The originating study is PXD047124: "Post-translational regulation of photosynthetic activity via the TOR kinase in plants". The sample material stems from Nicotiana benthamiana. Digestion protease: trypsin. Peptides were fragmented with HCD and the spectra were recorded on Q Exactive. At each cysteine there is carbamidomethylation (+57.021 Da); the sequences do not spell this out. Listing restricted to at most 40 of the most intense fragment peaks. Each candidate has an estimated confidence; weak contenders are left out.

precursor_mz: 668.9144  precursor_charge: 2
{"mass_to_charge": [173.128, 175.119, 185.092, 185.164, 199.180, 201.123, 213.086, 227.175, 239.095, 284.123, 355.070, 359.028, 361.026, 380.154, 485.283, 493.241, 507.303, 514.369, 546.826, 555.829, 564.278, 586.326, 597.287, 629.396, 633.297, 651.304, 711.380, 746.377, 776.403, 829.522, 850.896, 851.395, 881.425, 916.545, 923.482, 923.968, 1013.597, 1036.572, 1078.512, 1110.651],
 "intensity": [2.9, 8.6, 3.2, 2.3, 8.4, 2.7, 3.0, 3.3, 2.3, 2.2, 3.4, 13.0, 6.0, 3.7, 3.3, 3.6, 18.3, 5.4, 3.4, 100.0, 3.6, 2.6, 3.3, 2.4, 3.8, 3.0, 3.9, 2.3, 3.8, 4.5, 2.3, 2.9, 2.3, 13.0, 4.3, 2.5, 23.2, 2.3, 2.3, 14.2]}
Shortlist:
  LIPPSSLDLLLR (high, 99%)
Precursor error: +1.2 ppm
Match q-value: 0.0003
Order not shown by the fragments: S5-L7
Fragment ions: 173.13 is internal SL-28; 175.12 is y1; 185.09 is internal PS; 199.18 is a2; 201.12 is internal SL; 227.18 is b2; 507.30 is y9^2; 514.37 is y4; 546.83 is y10-18^2; 555.83 is y10^2; 597.29 is internal PPSSLD; 629.40 is y5; 916.55 is y8; 1013.60 is y9; 1110.65 is y10